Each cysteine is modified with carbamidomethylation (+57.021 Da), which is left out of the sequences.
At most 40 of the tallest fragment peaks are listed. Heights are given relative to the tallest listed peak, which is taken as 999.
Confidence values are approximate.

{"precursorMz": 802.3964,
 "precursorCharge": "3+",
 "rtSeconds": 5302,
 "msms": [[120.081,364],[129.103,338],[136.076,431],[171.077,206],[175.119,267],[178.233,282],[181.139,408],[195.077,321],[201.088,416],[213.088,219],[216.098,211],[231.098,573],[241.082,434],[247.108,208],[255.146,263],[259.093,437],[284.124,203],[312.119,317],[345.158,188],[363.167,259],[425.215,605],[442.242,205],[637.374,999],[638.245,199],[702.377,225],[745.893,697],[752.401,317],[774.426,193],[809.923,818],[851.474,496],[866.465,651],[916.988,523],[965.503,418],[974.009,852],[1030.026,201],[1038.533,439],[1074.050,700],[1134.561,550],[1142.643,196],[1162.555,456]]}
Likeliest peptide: EEAENTLQSFR[+6.0201]QDVDNASLAR[+6.0201] - confident, 99%
Modifications: a heavy SILAC label on R11 and a heavy SILAC label on R21
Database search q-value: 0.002
Source protein: Vimentin (VIM, P08670)
Location: 197-217
Species: Homo sapiens
Stretches of unproven order: F10-D13, N16-A20
What each peak is:
120.081,immonium F
181.139,y1
201.088,int EA
216.098,int NT
231.098,a2
241.082,b2-H2O
259.093,b2
312.119,b3-H2O
345.158,int QSF-H2O
363.167,int QSF
637.374,y6
702.377,y12 2+
745.893,y13 2+
752.401,y7
809.923,y14 2+
851.474,y8
866.465,y15 2+
916.988,y16 2+
965.503,y17-NH3 2+
974.009,y17 2+
1030.026,y18-NH3 2+
1038.533,y18 2+
1074.050,y19 2+

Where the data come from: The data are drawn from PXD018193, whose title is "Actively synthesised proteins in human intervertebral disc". The sample derives from Homo sapiens. Sample details: material: nucleus pulposus; clinical group: adolescent idiopathic scoliosis (young, non-degenerated); treatment: ex vivo explant culture with heavy arginine and lysine in hypoxia (1% oxygen); time: 7 days; medium: arginine- and lysine-free alpha-MEM with 10% dialysed FBS, Arg6 and Lys4. Protease: trypsin. Fragmentation was carried out by HCD, with Orbitrap Fusion Lumos as the instrument.